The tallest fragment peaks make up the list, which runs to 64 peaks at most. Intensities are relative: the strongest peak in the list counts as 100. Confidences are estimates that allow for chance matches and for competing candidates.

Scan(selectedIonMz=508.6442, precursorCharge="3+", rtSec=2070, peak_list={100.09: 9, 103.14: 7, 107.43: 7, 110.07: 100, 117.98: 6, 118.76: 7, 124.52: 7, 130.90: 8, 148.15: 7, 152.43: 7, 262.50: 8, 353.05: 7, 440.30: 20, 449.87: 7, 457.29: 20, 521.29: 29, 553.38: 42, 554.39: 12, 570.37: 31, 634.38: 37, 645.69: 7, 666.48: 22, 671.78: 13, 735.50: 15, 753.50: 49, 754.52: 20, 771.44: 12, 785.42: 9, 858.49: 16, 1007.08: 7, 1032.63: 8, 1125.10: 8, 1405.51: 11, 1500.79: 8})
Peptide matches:
1. ARVLLLSHLARM[Oxidation]K (confidence 90%)
Modified residues: oxidation on M12
Chemical formula: C67H122N22O16S
Theoretical neutral mass: 1522.9130 Da
Intensity explained: 65%
Source protein: Translocation protein SEC63 homolog (SEC63, Q9UGP8)
Location: 301-313
Precursor neutral mass: 1522.911 Da
Order taken from the database: A1-L4, A10-K13
Explained peaks:
110.07,imm H
440.30,b4
457.29,y4-64
521.29,y4
553.38,b5
570.37,y5-64
634.38,y5
666.48,b6
735.50,b7-18
753.50,b7
771.44,y6

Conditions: Sample origin: Homo sapiens. Proteins were proteolysed with trypsin. The data were collected using HCD fragmentation.